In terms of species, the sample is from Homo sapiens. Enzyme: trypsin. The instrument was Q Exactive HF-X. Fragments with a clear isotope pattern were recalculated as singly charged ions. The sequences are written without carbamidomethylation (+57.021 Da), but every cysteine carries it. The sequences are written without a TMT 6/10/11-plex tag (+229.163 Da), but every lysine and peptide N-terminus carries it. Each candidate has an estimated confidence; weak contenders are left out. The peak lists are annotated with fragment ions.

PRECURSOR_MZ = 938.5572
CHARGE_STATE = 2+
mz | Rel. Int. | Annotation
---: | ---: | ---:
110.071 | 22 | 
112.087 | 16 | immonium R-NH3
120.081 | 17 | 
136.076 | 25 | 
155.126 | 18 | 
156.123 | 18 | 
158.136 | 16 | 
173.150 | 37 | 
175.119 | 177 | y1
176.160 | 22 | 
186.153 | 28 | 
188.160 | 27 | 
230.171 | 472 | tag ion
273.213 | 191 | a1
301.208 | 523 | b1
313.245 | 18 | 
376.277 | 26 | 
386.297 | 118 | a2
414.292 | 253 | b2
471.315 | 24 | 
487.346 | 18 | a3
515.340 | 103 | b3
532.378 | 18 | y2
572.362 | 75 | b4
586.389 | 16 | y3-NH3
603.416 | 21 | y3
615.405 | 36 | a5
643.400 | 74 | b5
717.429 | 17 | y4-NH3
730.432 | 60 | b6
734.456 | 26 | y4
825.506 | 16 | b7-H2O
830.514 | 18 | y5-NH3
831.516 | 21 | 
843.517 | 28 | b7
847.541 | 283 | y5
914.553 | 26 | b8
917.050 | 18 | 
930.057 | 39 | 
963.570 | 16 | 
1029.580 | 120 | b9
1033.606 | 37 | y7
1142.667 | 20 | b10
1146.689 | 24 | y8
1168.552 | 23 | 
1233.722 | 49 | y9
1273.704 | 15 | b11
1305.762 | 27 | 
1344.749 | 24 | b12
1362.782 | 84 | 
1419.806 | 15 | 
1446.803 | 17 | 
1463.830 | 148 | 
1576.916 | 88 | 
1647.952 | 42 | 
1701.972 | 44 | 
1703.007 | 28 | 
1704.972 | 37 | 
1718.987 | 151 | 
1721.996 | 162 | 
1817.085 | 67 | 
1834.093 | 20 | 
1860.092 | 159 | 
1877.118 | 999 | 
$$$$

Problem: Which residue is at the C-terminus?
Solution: The residue is arginine (R).

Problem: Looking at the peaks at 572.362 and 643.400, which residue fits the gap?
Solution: Gap: 71.038 | Match: alanine (A) | Residue mass: 71.037

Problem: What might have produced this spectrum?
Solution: AITGASLADIMAKR
Estimated confidence: firm, 99%

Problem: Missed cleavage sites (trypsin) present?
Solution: 1, on the C-terminal side of K13.

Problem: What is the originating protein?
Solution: Large ribosomal subunit protein eL24 (RPL24, P83731), residues 81 to 94.

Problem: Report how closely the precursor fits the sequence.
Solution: The theoretical value, m/z 938.5582, yields a relative error of -1.0 ppm.

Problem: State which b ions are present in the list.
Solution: b1, b2, b3, b4, b5, b6, b7, b8, b9, b10, b11 and b12.